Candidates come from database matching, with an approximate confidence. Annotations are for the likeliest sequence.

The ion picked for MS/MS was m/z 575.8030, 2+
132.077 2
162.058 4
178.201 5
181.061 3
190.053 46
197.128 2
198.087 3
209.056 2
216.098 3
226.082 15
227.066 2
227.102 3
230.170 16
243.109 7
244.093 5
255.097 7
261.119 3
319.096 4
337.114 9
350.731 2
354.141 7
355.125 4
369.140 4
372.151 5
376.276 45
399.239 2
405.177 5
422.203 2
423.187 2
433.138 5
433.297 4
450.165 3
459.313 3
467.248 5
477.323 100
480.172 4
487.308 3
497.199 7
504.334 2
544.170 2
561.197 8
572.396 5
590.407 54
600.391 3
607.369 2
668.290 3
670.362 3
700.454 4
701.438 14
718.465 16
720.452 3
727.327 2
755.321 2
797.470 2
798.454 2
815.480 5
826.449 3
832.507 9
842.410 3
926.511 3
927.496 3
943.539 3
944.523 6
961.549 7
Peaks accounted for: a(1) (162.058), b(1) (190.053), internal-EN-CO (216.098), internal-EN-H2O (226.082), tag ion (230.170), internal-NQ (243.109), internal-EN (244.093), b(2)-CH4SO (255.097), b(2) (319.096), y(4)-H2O 2+ (350.731), internal-ENQ-H2O (354.141), b(3)-CH4SO (369.140), internal-ENQ (372.151), y(1) (376.276), b(3) (433.138), y(2)-H2O (459.313), y(2) (477.323), b(4)-CH4SO (497.199), b(4)-NH3 (544.170), b(4) (561.197), y(3)-H2O (572.396), y(3) (590.407), y(4)-H2O (700.454), y(4)-NH3 (701.438), y(4) (718.465), y(5)-NH3 (815.480), y(5) (832.507), y(6)-H2O (943.539), y(6)-NH3 (944.523), y(6) (961.549)
Sequence: [Acetyl]-M[Oxidation]ENQLTK[TMT6plex]
Certainty: 0.99
PTMs: acetylation on the N-terminus, oxidation on M1 and a TMT 6/10/11-plex tag on K7
Monoisotopic mass: 1149.5903 Da
Precursor error: +1.0 ppm
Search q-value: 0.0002
Species: Mus musculus
Order not shown by the fragments: none

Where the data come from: The sample comes from Mus musculus. Digestion was done with trypsin. Mass spectrometer Orbitrap Fusion Lumos, fragmentation HCD.